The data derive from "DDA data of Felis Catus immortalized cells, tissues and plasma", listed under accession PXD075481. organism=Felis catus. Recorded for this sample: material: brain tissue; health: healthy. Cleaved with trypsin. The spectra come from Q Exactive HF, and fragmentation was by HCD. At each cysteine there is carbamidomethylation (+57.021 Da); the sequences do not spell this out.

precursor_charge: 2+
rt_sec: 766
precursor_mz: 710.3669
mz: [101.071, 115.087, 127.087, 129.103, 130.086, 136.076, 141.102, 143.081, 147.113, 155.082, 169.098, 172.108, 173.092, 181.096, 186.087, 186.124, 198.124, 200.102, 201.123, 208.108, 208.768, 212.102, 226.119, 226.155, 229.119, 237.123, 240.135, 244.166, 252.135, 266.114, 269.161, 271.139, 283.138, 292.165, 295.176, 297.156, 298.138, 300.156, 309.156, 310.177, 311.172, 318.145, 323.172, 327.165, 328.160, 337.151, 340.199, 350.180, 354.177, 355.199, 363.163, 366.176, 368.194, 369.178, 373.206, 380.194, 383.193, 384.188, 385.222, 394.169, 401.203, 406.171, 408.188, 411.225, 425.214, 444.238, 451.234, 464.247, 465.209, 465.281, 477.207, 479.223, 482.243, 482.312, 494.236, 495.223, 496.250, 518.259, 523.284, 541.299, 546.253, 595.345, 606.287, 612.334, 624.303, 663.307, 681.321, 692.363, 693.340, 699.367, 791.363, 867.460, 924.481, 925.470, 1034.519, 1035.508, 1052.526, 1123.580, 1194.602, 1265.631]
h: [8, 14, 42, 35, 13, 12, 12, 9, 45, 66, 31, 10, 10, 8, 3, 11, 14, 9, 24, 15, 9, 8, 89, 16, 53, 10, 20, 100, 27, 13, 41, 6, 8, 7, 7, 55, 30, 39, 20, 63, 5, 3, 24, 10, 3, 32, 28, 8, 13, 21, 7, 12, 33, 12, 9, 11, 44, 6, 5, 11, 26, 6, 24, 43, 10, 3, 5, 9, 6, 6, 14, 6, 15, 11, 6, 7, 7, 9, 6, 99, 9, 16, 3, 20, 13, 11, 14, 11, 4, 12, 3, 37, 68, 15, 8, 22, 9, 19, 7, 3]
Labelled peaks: 244.17 (y2+); 541.30 (y5+); 226.12 (b3+); 924.48 (y10+); 155.08 (b2+); 297.16 (b4+); 147.11 (y1+); 127.09 (a2+); 269.16 (a4+); 867.46 (y9+); 129.10 (y1-H2O+); 368.19 (b5+); 169.10 (internal PA); 298.14 (internal PAE); 340.20 (a5+); 1035.51 (y11-NH3+); 355.20 (y3-H2O+); 240.14 (internal PAA); 612.33 (y6+); 1123.58 (y12+); 226.16 (y2-H2O+); 208.11 (b3-H2O+); 198.12 (a3+); 115.09 (internal AA-CO); 130.09 (y1-NH3+); 354.18 (internal AQGP); 369.18 (internal APAE); 141.10 (internal PA-CO); 699.37 (y7+); 172.11 (internal AQ-CO); 327.17 (internal PASA); 373.21 (y3+); 518.26 (y11-NH3++); 1052.53 (y11+); 143.08 (internal AA); 200.10 (internal AQ); 101.07 (immonium Q); 283.14 (internal QGP); 350.18 (b5-H2O+); 1034.52 (y11-H2O+); 1194.60 (y13+); 496.25 (b6+); 479.22 (b6-NH3+); 523.28 (y5-H2O+); 271.14 (internal AAQ); 311.17 (internal PAAA); 186.09 (internal QG); 328.16 (internal AAQG); 791.36 (b10-NH3+)
Suggested sequence: GPAAAQGPASAPAEPK
Match confidence: almost certain, 99%
Precursor error: +2.7 ppm
Matched intensity: 60%
Cleavages seen: 12 of 15
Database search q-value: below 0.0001
Species: Felis catus
Neutral mass: 1418.719 Da
Order not fixed by the main ion series: G1-P2, P8-A9, P12-A13